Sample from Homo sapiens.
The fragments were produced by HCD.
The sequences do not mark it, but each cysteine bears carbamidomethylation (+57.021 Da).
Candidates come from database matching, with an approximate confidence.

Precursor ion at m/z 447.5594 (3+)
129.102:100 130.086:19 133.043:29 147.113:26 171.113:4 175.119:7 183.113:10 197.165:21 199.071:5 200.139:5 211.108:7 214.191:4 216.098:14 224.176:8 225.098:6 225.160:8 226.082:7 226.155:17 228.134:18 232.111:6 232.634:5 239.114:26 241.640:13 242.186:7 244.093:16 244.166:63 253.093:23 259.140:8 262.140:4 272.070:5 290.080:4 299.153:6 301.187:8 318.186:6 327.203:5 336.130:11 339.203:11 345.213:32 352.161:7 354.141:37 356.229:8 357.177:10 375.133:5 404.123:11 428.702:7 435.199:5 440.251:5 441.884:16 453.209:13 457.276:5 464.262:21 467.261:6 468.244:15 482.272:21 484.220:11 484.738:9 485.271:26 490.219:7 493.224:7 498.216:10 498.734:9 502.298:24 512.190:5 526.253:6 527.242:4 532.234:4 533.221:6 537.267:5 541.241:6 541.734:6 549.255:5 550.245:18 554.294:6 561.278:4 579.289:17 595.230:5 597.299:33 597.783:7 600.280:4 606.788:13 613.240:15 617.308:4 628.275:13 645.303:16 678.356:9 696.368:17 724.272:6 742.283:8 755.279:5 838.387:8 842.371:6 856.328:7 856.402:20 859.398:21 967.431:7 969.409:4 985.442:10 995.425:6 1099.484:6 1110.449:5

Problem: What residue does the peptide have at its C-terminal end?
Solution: Residue: lysine (K).

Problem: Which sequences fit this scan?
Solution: {"KLNECVDHTPK": "very strong"}

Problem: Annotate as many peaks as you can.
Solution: 129.102 is y(1)-H2O, 130.086 is y(1)-NH3, 133.043 is imm C(cam), 147.113 is y(1), 200.139 is internal LN-CO, 214.191 is a(2), 216.098 is internal NE-CO, 224.176 is b(2)-H2O, 225.098 is internal DH-CO, 225.160 is b(2)-NH3, 226.082 is internal NE-H2O, 226.155 is y(2)-H2O, 228.134 is internal LN, 232.634 is y(4)-H2O++, 239.114 is internal HT, 241.640 is y(4)++, 242.186 is b(2), 244.093 is internal NE, 244.166 is y(2), 253.093 is internal DH, 272.070 is internal EC-H2O, 290.080 is internal EC, 299.153 is y(5)++, 327.203 is y(3)-H2O, 336.130 is internal DHT-H2O, 339.203 is b(3)-NH3, 345.213 is y(3), 352.161 is internal VDH, 354.141 is internal DHT, 356.229 is b(3), 357.177 is internal LNE, 375.133 is internal CVD, 404.123 is internal NEC, 428.702 is y(7)++, 441.884 is precursor-NH3+++, 453.209 is internal VDHT, 457.276 is a(4), 464.262 is y(4)-H2O, 467.261 is b(4)-H2O, 468.244 is b(4)-NH3, 482.272 is y(4), 484.220 is y(8)-H2O++, 485.271 is b(4), 490.219 is b(8)-NH3++, 493.224 is y(8)++, 498.734 is b(8)++, 512.190 is internal CVDH, 541.241 is y(9)-H2O++, 541.734 is y(9)-NH3++, 549.255 is b(9)++, 550.245 is y(9)++, 579.289 is y(5)-H2O, 597.299 is y(5), 597.783 is b(10)++, 606.788 is y(10)++, 617.308 is a(5), 628.275 is b(5)-NH3, 645.303 is b(5), 678.356 is y(6)-H2O, 696.368 is y(6), 838.387 is y(7)-H2O, 842.371 is b(7)-NH3, 856.402 is y(7), 859.398 is b(7), 967.431 is y(8)-H2O, 985.442 is y(8), 1099.484 is y(9)

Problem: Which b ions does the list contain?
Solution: b2, b3, b4, b5, b7, b8, b9 and b10.